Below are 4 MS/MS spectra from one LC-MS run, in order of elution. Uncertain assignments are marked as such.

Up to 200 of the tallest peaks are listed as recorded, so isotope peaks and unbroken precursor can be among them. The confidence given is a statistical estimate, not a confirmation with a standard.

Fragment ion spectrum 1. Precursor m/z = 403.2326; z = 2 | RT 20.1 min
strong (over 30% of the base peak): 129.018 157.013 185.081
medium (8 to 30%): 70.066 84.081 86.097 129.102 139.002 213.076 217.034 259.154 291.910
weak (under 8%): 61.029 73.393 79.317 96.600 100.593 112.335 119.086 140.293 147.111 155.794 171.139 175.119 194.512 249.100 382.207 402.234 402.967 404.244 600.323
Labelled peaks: nothing assigned
Interpretation: no peptide assigned
Measured neutral mass: 804.451 Da

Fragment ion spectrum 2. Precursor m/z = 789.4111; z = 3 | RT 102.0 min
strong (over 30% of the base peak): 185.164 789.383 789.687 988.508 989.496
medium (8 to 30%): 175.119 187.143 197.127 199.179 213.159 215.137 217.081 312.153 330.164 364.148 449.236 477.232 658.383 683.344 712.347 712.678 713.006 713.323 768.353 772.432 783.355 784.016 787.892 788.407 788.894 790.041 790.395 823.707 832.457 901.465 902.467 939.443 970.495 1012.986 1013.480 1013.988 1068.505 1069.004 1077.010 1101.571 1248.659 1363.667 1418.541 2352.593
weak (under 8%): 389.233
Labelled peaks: nothing assigned
Interpretation: no peptide assigned
Measured neutral mass: 2365.211 Da

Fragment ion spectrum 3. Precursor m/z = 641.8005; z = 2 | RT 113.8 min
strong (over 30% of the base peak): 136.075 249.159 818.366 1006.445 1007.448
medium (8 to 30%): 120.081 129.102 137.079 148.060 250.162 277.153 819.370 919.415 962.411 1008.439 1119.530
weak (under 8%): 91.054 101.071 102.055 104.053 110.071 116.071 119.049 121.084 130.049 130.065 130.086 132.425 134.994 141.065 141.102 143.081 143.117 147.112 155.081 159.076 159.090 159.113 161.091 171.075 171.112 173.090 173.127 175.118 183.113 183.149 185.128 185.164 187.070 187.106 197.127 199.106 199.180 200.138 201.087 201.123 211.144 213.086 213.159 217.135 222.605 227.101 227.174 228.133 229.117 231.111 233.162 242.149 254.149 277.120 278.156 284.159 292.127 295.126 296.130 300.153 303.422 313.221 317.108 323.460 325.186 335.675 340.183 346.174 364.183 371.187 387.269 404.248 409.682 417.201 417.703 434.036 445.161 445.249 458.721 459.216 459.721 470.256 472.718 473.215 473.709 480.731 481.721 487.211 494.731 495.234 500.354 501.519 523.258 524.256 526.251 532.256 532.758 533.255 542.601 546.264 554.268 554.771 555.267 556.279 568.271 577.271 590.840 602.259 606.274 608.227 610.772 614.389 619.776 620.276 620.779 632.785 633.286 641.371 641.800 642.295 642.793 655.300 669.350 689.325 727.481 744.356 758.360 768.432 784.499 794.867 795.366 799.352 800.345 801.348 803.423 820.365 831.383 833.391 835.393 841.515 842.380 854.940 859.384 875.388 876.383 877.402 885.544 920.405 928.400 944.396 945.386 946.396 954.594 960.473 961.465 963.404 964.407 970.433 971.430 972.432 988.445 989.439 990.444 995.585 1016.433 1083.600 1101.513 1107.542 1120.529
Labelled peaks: nothing assigned
Interpretation: no peptide assigned
Measured neutral mass: 1281.586 Da
A peptide near this m/z would explain some peaks: VAAVEAEGDAQTGINIVLR, charge 3, m/z 642.68; its peaks: 171.112 [b2], 175.118 [y1], 242.149 [b3], 387.269 [y3], 500.354 [y4], 727.481 [y6], 784.499 [y7]

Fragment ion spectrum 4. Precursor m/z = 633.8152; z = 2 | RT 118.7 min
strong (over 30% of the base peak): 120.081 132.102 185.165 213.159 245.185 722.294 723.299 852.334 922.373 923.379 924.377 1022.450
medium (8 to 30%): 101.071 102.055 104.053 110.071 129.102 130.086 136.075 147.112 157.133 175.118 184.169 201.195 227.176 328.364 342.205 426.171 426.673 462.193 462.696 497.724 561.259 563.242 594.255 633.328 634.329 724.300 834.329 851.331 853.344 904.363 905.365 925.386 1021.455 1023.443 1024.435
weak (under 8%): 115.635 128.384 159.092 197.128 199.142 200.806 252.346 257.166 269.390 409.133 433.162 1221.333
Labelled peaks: nothing assigned
Interpretation: no confident match
Measured neutral mass: 1265.616 Da

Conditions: Derived from Bacillus atrophaeus ATCC 9372. enzyme=trypsin. Instrument: Q Exactive HF.